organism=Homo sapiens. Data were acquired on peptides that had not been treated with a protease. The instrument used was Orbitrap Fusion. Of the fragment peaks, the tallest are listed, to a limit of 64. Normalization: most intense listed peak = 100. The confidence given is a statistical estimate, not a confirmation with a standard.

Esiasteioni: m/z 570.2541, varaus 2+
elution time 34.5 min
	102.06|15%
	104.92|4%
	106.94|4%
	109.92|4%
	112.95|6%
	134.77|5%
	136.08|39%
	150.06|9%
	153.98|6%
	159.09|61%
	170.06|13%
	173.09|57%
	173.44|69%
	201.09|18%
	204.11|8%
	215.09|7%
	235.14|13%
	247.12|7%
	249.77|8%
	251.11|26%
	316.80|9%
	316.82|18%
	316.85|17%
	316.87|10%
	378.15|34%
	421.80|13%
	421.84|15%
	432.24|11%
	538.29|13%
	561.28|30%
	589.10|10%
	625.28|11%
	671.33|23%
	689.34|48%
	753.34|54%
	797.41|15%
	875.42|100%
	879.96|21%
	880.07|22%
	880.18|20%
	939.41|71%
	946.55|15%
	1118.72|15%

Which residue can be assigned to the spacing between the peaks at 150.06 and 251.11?
The spacing comes out at 101.05. That corresponds to threonine (T), residue mass 101.05.

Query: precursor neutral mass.
The m/z less the proton mass (1.00728), all multiplied by 2, is 1138.494 Da.

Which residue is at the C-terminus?
Methionine (M)

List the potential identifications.
  AEWQRAM(+15.99)TM (prob. 99%)

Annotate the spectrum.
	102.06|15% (E immonium)
	104.92|4% (?)
	106.94|4% (?)
	109.92|4% (?)
	112.95|6% (?)
	134.77|5% (?)
	136.08|39% (?)
	150.06|9% (y1)
	153.98|6% (?)
	159.09|61% (W immonium)
	170.06|13% (?)
	173.09|57% (a2)
	173.44|69% (?)
	201.09|18% (b2)
	204.11|8% (?)
	215.09|7% (?)
	235.14|13% (?)
	247.12|7% (?)
	249.77|8% (?)
	251.11|26% (y2)
	316.80|9% (?)
	316.82|18% (?)
	316.85|17% (?)
	316.87|10% (?)
	378.15|34% (?)
	421.80|13% (?)
	421.84|15% (?)
	432.24|11% (?)
	538.29|13% (?)
	561.28|30% (y5-CH4SO)
	589.10|10% (?)
	625.28|11% (y5)
	671.33|23% (b5)
	689.34|48% (y6-CH4SO)
	753.34|54% (y6)
	797.41|15% (?)
	875.42|100% (y7-CH4SO)
	879.96|21% (?)
	880.07|22% (?)
	880.18|20% (?)
	939.41|71% (y7)
	946.55|15% (?)
	1118.72|15% (?)

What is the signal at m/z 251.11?
Assignment for m/z 251.11: y2, i.e. the last 2 residues (TM), charge 1+.

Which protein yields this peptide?
YEATS domain-containing protein 2 (YEATS2, Q9ULM3), residues 1193 to 1201.